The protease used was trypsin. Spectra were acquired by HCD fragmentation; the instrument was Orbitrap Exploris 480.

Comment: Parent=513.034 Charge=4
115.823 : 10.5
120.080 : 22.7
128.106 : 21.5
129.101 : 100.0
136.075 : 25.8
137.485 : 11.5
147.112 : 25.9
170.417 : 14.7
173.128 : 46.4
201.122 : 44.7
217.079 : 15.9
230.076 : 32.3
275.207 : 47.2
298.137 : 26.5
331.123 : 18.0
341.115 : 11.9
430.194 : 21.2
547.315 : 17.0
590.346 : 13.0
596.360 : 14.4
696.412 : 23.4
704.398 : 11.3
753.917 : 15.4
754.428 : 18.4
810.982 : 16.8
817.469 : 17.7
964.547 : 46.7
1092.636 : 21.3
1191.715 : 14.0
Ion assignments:
| m/z | ion |
|---|---|
| 120.08 | imm F |
| 129.10 | y1-H2O+ |
| 147.11 | y1+ |
| 173.13 | a2+ |
| 201.12 | b2+ |
| 230.08 | int. DN |
| 275.21 | y2+ |
| 298.14 | b3-H2O+ |
| 331.12 | int. TDN |
| 430.19 | b4+ |
| 590.35 | y5+ |
| 596.36 | y10++ |
| 696.41 | y12++ |
| 704.40 | y6+ |
| 753.92 | y13++ |
| 817.47 | y7+ |
| 964.55 | y8+ |
| 1092.64 | y9+ |
| 1191.72 | y10+ |
Peptide call: VTDNIDSIVKFINSLDKK (almost certain)
Calculated mass: 2048.1154 Da
Intensity explained: 77%
Cleavages seen: 12 of 17
Observed mass: 2048.107 Da
Order taken from the database: V1-T2, D3-N4, S7-I8, S14-D16